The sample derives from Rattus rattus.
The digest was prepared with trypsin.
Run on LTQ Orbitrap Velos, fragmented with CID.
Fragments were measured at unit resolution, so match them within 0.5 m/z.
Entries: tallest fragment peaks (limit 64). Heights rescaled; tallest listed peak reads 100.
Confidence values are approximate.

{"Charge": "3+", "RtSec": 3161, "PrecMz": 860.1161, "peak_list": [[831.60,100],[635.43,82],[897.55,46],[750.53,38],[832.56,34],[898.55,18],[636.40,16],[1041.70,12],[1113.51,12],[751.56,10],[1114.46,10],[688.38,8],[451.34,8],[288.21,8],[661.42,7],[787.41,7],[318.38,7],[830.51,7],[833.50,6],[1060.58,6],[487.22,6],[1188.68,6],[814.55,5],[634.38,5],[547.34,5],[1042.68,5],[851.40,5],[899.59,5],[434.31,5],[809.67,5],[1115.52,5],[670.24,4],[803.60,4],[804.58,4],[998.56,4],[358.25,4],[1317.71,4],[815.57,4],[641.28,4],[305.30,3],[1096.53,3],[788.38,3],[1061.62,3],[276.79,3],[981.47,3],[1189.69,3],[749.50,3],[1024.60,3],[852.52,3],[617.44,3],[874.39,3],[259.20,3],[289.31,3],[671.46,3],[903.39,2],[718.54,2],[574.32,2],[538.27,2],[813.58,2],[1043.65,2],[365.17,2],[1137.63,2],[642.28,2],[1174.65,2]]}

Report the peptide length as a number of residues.
A total of 17 residues.

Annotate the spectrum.
831.60 b5 | 635.43 y3 | 897.55 y5 | 750.53 y4 | 832.56 b5 isotope | 898.55 y5 isotope | 636.40 y3 isotope | 1041.70 b7 | 751.56 y4 isotope | 451.34 y1 | 661.42 b3 | 1060.58 y6 | 1188.68 b8 | 814.55 b5-NH3 | 547.34 b2 | 1042.68 b7 isotope | 1317.71 b9 | 815.57 b5-NH3 isotope | 1061.62 y6 isotope | 1189.69 b8 isotope | 1024.60 b7-NH3 | 617.44 y3-H2O | 874.39 y12^2+ | 718.54 b4 | 813.58 b5-H2O | 1174.65 y7

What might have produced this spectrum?
(itraq8)-ELNGLPIM(ox)ESNYFDPSK(itraq8), probability 99%

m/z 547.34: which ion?
The m/z 547.34 peak is b2, meaning the first 2 residues (EL), charge 1+.